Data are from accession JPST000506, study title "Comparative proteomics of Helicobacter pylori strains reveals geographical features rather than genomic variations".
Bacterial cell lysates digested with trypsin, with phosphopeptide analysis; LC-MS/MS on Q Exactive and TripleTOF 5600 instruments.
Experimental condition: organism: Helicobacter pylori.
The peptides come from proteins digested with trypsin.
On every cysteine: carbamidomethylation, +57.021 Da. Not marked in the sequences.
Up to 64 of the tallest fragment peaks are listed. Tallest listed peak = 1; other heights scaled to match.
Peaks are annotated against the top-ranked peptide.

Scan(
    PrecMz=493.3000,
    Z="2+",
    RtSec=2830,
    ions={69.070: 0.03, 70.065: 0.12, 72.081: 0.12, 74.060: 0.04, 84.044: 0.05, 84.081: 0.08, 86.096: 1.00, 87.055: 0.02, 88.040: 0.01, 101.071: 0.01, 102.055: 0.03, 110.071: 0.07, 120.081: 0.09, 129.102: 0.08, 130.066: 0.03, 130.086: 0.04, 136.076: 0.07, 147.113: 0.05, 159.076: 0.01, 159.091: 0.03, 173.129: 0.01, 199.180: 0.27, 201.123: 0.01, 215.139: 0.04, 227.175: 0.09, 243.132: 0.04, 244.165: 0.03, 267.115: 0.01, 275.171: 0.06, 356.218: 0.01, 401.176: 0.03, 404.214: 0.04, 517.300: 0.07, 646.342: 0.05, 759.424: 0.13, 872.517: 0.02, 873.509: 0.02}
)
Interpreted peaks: imm E-H2O (84.044), imm K-NH3 (84.081), imm L/I (86.096), imm E (102.055), y1-H2O (129.102), y1-NH3 (130.086), y1 (147.113), a2 (199.180), y2-NH3 (201.123), internal LE-CO (215.139), b2 (227.175), internal LE (243.132), y3 (275.171), internal LLE (356.218), y4 (404.214), y5 (517.300), y6 (646.342), y7 (759.424), y8 (872.517)
Proposed peptides:
1) ILLELEGAK | confident
Modified residues: none | Molecular formula: C45H80N10O14 | Monoisotopic mass: 984.5855 Da | Precursor error: -0.1 ppm | Matched intensity: 74% | Cleavages seen: 7 of 8 | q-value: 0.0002 | From protein: Flagellar assembly factor FliW 2 (fliW2, O25929) | Residues: 62-70 | Protein's organism: Helicobacter pylori | Precursor neutral mass: 984.585 Da | Stretches of unproven order: G7-A8